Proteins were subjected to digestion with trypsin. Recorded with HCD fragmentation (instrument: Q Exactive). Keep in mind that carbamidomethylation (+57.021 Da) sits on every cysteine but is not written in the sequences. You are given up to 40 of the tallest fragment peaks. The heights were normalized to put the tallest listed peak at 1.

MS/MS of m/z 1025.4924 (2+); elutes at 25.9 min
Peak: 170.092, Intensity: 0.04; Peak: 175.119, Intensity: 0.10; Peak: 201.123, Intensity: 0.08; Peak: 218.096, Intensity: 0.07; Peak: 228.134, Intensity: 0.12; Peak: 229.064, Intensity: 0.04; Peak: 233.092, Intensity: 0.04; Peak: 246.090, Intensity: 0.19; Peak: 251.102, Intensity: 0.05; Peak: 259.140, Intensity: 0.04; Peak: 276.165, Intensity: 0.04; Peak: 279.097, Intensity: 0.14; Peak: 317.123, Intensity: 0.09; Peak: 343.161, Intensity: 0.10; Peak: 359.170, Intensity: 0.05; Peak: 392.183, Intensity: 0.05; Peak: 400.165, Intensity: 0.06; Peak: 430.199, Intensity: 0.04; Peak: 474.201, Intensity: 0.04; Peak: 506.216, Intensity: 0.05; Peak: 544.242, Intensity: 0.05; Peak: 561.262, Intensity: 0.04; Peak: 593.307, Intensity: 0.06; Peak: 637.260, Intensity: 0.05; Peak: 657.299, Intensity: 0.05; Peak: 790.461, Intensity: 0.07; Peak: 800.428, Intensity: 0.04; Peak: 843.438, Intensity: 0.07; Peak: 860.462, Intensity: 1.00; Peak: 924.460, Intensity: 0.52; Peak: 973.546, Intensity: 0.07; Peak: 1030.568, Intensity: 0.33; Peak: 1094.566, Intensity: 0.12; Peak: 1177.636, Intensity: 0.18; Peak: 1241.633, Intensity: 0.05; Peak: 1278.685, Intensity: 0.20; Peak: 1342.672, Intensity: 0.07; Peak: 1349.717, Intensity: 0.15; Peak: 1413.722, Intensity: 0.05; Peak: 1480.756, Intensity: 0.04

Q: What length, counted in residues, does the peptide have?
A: Residue count: 18.

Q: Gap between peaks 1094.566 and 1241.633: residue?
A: A gap of 147.067 fits phenylalanine (F), residue mass 147.068.

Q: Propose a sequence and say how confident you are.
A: YDLNMATFGIPGLSFM[+15.9949]TR [very high, 99%]

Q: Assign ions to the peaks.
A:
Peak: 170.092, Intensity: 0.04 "?"; Peak: 175.119, Intensity: 0.10 "y1"; Peak: 201.123, Intensity: 0.08 "?"; Peak: 218.096, Intensity: 0.07 "?"; Peak: 228.134, Intensity: 0.12 "?"; Peak: 229.064, Intensity: 0.04 "?"; Peak: 233.092, Intensity: 0.04 "?"; Peak: 246.090, Intensity: 0.19 "?"; Peak: 251.102, Intensity: 0.05 "a2"; Peak: 259.140, Intensity: 0.04 "y2-NH3"; Peak: 276.165, Intensity: 0.04 "y2"; Peak: 279.097, Intensity: 0.14 "b2"; Peak: 317.123, Intensity: 0.09 "?"; Peak: 343.161, Intensity: 0.10 "internal DLN"; Peak: 359.170, Intensity: 0.05 "?"; Peak: 392.183, Intensity: 0.05 "b3"; Peak: 400.165, Intensity: 0.06 "?"; Peak: 430.199, Intensity: 0.04 "?"; Peak: 474.201, Intensity: 0.04 "internal DLNM"; Peak: 506.216, Intensity: 0.05 "b4"; Peak: 544.242, Intensity: 0.05 "?"; Peak: 561.262, Intensity: 0.04 "?"; Peak: 593.307, Intensity: 0.06 "y5-CH4SO"; Peak: 637.260, Intensity: 0.05 "b5"; Peak: 657.299, Intensity: 0.05 "y5"; Peak: 790.461, Intensity: 0.07 "?"; Peak: 800.428, Intensity: 0.04 "?"; Peak: 843.438, Intensity: 0.07 "?"; Peak: 860.462, Intensity: 1.00 "y8-CH4SO"; Peak: 924.460, Intensity: 0.52 "y8"; Peak: 973.546, Intensity: 0.07 "y9-CH4SO"; Peak: 1030.568, Intensity: 0.33 "y10-CH4SO"; Peak: 1094.566, Intensity: 0.12 "y10"; Peak: 1177.636, Intensity: 0.18 "y11-CH4SO"; Peak: 1241.633, Intensity: 0.05 "y11"; Peak: 1278.685, Intensity: 0.20 "y12-CH4SO"; Peak: 1342.672, Intensity: 0.07 "y12"; Peak: 1349.717, Intensity: 0.15 "y13-CH4SO"; Peak: 1413.722, Intensity: 0.05 "y13"; Peak: 1480.756, Intensity: 0.04 "y14-CH4SO"

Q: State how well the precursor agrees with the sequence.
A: We calculate m/z 1025.4923, so the error is +0.1 ppm.

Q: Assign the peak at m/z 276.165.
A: m/z 276.165 corresponds to y2, i.e. the last 2 residues (TR), charge 1+.

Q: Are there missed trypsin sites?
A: None.